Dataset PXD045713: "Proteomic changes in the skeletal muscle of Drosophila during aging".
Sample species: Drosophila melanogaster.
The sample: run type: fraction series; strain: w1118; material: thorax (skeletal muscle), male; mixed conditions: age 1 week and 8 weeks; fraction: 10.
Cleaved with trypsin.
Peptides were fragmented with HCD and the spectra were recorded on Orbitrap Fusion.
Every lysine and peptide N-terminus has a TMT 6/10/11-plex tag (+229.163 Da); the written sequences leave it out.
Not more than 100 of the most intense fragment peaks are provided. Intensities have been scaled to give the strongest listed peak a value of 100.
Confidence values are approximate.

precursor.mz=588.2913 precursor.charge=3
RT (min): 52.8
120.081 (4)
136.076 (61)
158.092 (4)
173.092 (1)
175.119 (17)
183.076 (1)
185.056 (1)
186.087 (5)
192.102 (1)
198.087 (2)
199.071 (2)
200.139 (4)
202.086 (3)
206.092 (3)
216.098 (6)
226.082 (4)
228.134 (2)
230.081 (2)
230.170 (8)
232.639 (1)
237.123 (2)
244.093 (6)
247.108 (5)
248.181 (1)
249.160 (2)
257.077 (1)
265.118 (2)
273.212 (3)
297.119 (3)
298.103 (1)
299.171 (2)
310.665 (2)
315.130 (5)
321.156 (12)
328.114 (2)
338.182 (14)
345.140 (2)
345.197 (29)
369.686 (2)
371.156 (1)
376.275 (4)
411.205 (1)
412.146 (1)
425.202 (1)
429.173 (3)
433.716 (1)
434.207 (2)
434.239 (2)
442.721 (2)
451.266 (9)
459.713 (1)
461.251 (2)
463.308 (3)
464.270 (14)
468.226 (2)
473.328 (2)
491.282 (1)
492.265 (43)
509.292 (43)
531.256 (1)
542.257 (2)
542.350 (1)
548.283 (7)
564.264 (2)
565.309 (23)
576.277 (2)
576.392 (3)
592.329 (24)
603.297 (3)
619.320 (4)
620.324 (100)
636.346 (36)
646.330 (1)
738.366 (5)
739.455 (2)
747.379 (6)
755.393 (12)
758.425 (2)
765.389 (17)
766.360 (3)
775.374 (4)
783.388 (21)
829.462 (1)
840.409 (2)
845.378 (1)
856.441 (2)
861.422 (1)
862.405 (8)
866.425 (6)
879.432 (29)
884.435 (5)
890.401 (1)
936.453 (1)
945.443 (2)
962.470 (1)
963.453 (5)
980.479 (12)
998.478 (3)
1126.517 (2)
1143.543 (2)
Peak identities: 620.324 -> b3; 136.076 -> imm(Y); 492.265 -> b2; 636.346 -> y5; 879.432 -> y7; 345.197 -> b1; 592.329 -> a3; 565.309 -> y4; 783.388 -> b4; 765.389 -> y6; 175.119 -> y1; 464.270 -> a2; 338.182 -> y2; 321.156 -> y2-NH3; 755.393 -> a4; 980.479 -> y8; 451.266 -> y3; 862.405 -> y7-NH3; 230.170 -> cleaved tag; 548.283 -> y4-NH3; 244.093 -> NE internal; 747.379 -> y6-H2O; 216.098 -> TN internal; 866.425 -> b5-H2O; 315.130 -> NEA internal; 884.435 -> b5; 186.087 -> AN internal; 963.453 -> y8-NH3; 247.108 -> YT-H2O internal; 226.082 -> NE-H2O internal; 619.320 -> y5-NH3; 200.139 -> NI-CO internal; 158.092 -> y1-NH3; 120.081 -> imm(F); 429.173 -> NEAN internal; 998.478 -> b6; 297.119 -> NEA-H2O internal; 603.297 -> b3-NH3; 766.360 -> b4-NH3; 299.171 -> ANI internal; 434.239 -> y3-NH3; 228.134 -> NI internal; 1143.543 -> y9; 265.118 -> YT internal; 237.123 -> YT-CO internal; 345.140 -> TNE internal; 1126.517 -> y9-NH3; 198.087 -> TN-H2O internal; 856.441 -> a5; 861.422 -> y7-H2O; 962.470 -> y8-H2O
Hits:
1) DFQYTNEANIYR - 99%
Modifications: only the fixed ones
Calculated monoisotopic mass: 1761.8525 Da
Explained intensity: 82%
Bond coverage: 11 of 11
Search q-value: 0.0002
Observed mass: 1761.852 Da